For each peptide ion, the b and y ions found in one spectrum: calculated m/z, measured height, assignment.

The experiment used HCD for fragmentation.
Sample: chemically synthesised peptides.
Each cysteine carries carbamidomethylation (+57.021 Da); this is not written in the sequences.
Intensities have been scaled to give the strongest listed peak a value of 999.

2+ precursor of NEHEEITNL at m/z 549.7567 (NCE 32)
[639.237,999] "b5"; [752.321,490] "b6"; [510.194,308] "b4"; [381.152,226] "b3"; [132.102,186] "y1"; [246.145,177] "y2"; [853.369,115] "b7"; [967.412,63] "b8";
[427.188,56] "b7++"; [347.193,37] "y3"; [320.122,33] "b5++"; [244.093,12] "b2"

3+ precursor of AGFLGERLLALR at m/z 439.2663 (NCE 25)
[464.290,999] "y8++"; [520.832,763] "y9++"; [622.877,630] "y11++"; [594.367,395] "y10++"; [276.134,134] "b3"; [129.066,50] "b2"; [435.780,31] "y7++"; [359.240,30] "y3";
[371.258,22] "y6++"; [472.324,17] "y4"; [175.119,17] "y1"; [389.218,13] "b4"; [585.408,9] "y5"; [844.468,6] "b8"; [366.195,5] "b7++"; [288.203,5] "y2";
[731.383,4] "b7"; [957.552,1] "b9"; [446.240,1] "b5"; [422.737,1] "b8++"

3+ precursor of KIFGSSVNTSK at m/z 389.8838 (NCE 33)
[449.235,999] "y4"; [234.145,661] "y2"; [335.193,429] "y3"; [147.113,364] "y1"; [548.304,230] "y5"; [620.340,218] "b6"; [389.255,144] "b3"; [635.336,131] "y6";
[446.276,115] "b4"; [242.186,98] "b2"; [533.308,91] "b5"; [779.389,21] "y8"; [719.409,18] "b7"; [168.100,10] "y3++"

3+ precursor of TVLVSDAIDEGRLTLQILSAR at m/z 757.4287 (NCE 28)
[929.505,999] "y17++"; [1035.581,786] "y19++"; [979.039,582] "y18++"; [201.123,484] "b2"; [314.207,350] "b3"; [885.989,152] "y16++"; [828.476,134] "y15++"; [678.902,102] "y12++";
[792.957,97] "y14++"; [736.415,77] "y13++"; [413.276,73] "b4"; [687.415,44] "y6"; [614.380,28] "y11++"; [175.119,24] "y1"; [914.483,20] "b9"; [446.272,16] "y4";
[686.372,16] "b7"; [500.308,15] "b5"

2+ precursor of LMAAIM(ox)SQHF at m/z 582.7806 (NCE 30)
[920.429,999] "y8"; [245.132,667] "b2"; [166.086,560] "y1"; [665.271,422] "y5"; [316.169,406] "b3"; [849.392,396] "y7"; [778.355,325] "y6"; [303.145,238] "y2";
[518.236,199] "y4"; [1051.470,166] "y9"; [387.206,137] "b4"; [389.681,135] "y6++"; [526.239,74] "y9++"; [460.718,72] "y8++"; [425.200,38] "y7++"

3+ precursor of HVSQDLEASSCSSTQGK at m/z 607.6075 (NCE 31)
[607.305,999] "y6"; [567.252,375] "b5"; [809.379,283] "b7"; [680.336,237] "b6"; [767.335,186] "y7"; [854.367,165] "y8"; [941.399,161] "y9"; [1012.436,124] "y10";
[880.416,118] "b8"; [237.135,109] "b2"; [204.134,90] "y2"; [405.193,85] "b7++"; [340.672,77] "b6++"; [520.273,69] "y5"; [1141.479,57] "y11"; [452.225,35] "b4";
[147.113,33] "y1"; [284.130,27] "b5++"; [433.241,25] "y4"; [484.228,22] "b9++"; [440.712,20] "b8++"

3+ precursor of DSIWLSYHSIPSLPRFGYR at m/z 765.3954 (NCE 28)
[840.436,999] "y14++"; [896.978,634] "y15++"; [715.389,630] "y12++"; [990.018,476] "y16++"; [796.920,362] "y13++"; [646.859,342] "y11++"; [546.801,260] "y9++"; [502.230,231] "b4";
[698.373,156] "y5"; [316.150,137] "b3"; [603.343,108] "y10++"; [615.314,84] "b5"; [175.119,81] "y1"; [1002.468,67] "b8"; [702.346,44] "b6"; [1089.500,25] "b9";
[1046.560,23] "y17++"; [203.066,21] "b2"; [398.217,19] "y6++"

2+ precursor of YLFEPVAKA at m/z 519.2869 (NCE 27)
[761.419,999] "y7"; [277.155,446] "b2"; [485.308,427] "y5"; [614.351,135] "y6"; [874.503,113] "y8"; [289.187,60] "y3"; [218.150,57] "y2"; [424.223,57] "b3";
[553.266,42] "b4"; [381.213,29] "y7++"; [437.755,23] "y8++"; [820.424,19] "b7"; [243.158,13] "y5++"; [388.255,8] "y4"; [749.387,8] "b6"; [650.318,3] "b5";
[474.763,2] "b8++"

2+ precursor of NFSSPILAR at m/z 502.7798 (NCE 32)
[743.441,999] "y7"; [569.377,443] "y5"; [656.409,310] "y6"; [262.119,230] "b2"; [285.192,81] "y5++"; [175.119,63] "y1"; [359.240,54] "y3"; [472.324,40] "y4";
[349.151,38] "b3"; [246.156,32] "y2"; [890.509,27] "y8"; [328.708,18] "y6++"; [436.183,3] "b4"; [236.666,2] "y4++"

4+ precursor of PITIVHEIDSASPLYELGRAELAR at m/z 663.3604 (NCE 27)
[814.099,999] "y22+++"; [694.388,844] "y12++"; [211.144,549] "b2"; [395.727,484] "b7++"; [874.452,482] "y16++"; [737.904,400] "y13++"; [463.261,297] "y12+++"; [816.939,285] "y15++";
[709.699,267] "y19+++"; [930.994,229] "y17++"; [851.794,220] "y23+++"; [589.320,210] "y10++"; [509.782,190] "b9++"; [331.205,187] "b6++"; [452.269,186] "b8++"; [773.423,177] "y14++";
[995.516,154] "y18++"; [742.722,134] "y20+++"; [632.333,133] "b12++"; [553.298,110] "b10++"; [780.417,106] "y21+++"; [492.272,102] "y13+++"; [645.862,97] "y11++"; [312.192,83] "b3";
[790.446,74] "b7"; [588.817,71] "b11++"; [443.267,70] "y8++"; [661.403,64] "b6"; [175.119,61] "y1"; [1064.045,53] "y19++"; [425.276,49] "b4"; [524.344,38] "b5";
[386.725,37] "y7++"; [507.788,33] "y9++"; [737.401,27] "b14++"; [359.240,24] "y3"; [620.999,19] "y17+++"; [559.320,19] "y5"

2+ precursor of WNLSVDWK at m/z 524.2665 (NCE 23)
[747.404,999] "y6"; [301.130,664] "b2"; [634.320,637] "y5"; [333.192,560] "y2"; [861.446,453] "y7"; [414.214,197] "b3"; [715.341,190] "b6"; [547.287,163] "y4";
[448.219,140] "y3"; [147.113,79] "y1"; [501.246,58] "b4"; [374.205,12] "y6++"; [600.314,9] "b5"

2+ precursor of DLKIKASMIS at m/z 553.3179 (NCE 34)
[106.050,999] "y1"; [887.502,718] "b8"; [749.423,662] "y7"; [219.134,640] "y2"; [229.118,515] "b2"; [470.297,490] "b4"; [444.255,342] "b8++"; [439.262,239] "y8++";
[877.518,239] "y8"; [500.797,236] "b9++"; [636.339,221] "y6"; [357.213,220] "b3"; [756.461,215] "b7"; [495.804,200] "y9++"; [1000.586,160] "b9"; [669.429,63] "b6"

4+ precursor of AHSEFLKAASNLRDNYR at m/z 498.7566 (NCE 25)
[595.308,999] "y15+++"; [590.297,616] "y10++"; [209.103,271] "b2"; [654.344,193] "y11++"; [554.778,170] "y9++"; [514.267,163] "b14+++"; [452.225,117] "y3"; [685.330,112] "b6";
[436.565,107] "y11+++"; [523.283,93] "y13+++"; [572.246,89] "b5"; [519.260,78] "y8++"; [640.994,65] "y16+++"; [175.119,58] "y1"; [442.735,47] "b8++"; [635.333,36] "b12++";
[566.297,35] "y14+++"; [478.253,33] "b9++"; [567.252,29] "y4"; [425.178,27] "b4"; [710.886,26] "y12++"; [475.925,16] "b13+++"; [474.260,15] "y12+++"; [393.867,14] "y10+++";
[296.135,14] "b3"; [784.421,11] "y13++"